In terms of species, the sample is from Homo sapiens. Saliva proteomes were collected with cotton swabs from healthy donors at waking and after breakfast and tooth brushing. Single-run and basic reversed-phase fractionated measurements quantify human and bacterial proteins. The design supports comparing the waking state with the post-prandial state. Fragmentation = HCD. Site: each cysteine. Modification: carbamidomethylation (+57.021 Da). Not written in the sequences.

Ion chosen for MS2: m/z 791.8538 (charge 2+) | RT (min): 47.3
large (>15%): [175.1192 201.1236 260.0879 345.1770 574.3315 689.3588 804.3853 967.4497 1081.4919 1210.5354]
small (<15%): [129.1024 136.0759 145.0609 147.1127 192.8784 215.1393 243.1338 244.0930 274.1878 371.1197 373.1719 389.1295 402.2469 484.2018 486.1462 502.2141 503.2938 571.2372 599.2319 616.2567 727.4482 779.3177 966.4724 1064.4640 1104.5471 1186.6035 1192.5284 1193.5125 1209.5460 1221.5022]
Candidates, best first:
1. SGDIENYN[Deamidated]DATQVR: high, 99%
PTMs: deamidation on N8; Molecular formula: C64H99N19O28; Theoretical neutral mass: 1581.6907 Da; Precursor error: +1.5 ppm; Matched intensity: 84%; Bond coverage: 12 of 13
Annotated peaks: y1 at 175.1192, y2 at 274.1878, y3 at 402.2469, y4 at 503.2938, y5 at 574.3315, y6 at 689.3588, y7 at 804.3853, y8 at 967.4497, y9 at 1081.4919, y10 at 1210.5354, b2 at 145.0609, b3 at 260.0879, b4 at 373.1719, b5 at 502.2141, b6 at 616.2567, b7 at 779.3177, y9-17 at 1064.4640, y10-18 at 1192.5284, y10-17 at 1193.5125, b5-18 at 484.2018, b6-17 at 599.2319, a4 at 345.1770, int. IE-28 at 215.1393, int. IE at 243.1338, int. EN at 244.0930, immonium Y at 136.0759